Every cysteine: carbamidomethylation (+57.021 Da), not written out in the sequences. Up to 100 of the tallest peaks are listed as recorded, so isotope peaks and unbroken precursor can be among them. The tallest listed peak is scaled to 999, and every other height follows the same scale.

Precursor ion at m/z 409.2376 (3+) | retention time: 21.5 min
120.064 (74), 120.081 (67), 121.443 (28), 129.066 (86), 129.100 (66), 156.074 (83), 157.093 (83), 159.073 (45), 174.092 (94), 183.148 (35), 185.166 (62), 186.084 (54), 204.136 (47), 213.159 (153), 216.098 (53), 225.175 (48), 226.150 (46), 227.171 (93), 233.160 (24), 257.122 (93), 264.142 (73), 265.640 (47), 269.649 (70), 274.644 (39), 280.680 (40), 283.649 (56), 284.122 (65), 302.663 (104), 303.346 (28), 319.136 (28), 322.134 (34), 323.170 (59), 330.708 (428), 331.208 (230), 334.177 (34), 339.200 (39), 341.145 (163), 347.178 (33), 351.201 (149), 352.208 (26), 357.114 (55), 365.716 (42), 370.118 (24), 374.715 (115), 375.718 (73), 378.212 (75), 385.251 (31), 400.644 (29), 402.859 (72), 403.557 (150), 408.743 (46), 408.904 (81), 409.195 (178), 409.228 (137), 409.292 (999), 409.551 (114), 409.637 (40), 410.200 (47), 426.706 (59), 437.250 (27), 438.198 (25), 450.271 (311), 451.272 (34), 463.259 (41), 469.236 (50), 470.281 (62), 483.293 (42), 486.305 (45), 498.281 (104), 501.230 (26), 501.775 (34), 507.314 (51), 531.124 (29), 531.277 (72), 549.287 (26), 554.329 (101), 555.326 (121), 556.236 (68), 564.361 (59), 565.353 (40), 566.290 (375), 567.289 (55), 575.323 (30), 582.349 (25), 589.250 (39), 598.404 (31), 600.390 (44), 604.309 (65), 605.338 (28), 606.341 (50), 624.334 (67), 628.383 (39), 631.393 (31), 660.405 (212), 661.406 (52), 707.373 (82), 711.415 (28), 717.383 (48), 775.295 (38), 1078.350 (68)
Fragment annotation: 204.14 -> y2; 351.20 -> y3; 450.27 -> y4; 660.41 -> y6; 330.71 -> y6 2+; 437.25 -> b5; 566.29 -> b6; 283.65 -> b6 2+; 129.10 -> y1-H2O; 334.18 -> y3-NH3; 463.26 -> y9-H2O 2+; 274.64 -> b6-H2O 2+; 323.17 -> b7-H2O 2+; 403.56 -> p-NH3 3+; 284.12 -> PGE internal; 341.15 -> GPGE internal; 438.20 -> PGPGE internal; 120.08 -> Imm-F; 331.21 -> y6 2+ M+1; 352.21 -> y3 M+1; 451.27 -> y4 M+1; 567.29 -> b6 M+1; 661.41 -> y6 M+1
Ranking:
* KPGPGEPLVFGK [0.99]
Modifications: none | Elemental formula: C58H92N14O15 | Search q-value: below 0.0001 | Species: Homo sapiens | Order not shown by the fragments: K1-G5, P7-L8, G11-K12

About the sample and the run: Species: Homo sapiens. Sample conditions: strain: HepaRG; material: differentiated HepaRG cells. Protease: trypsin. Mass spectrometer: 6550 iFunnel Q-TOF LC/MS.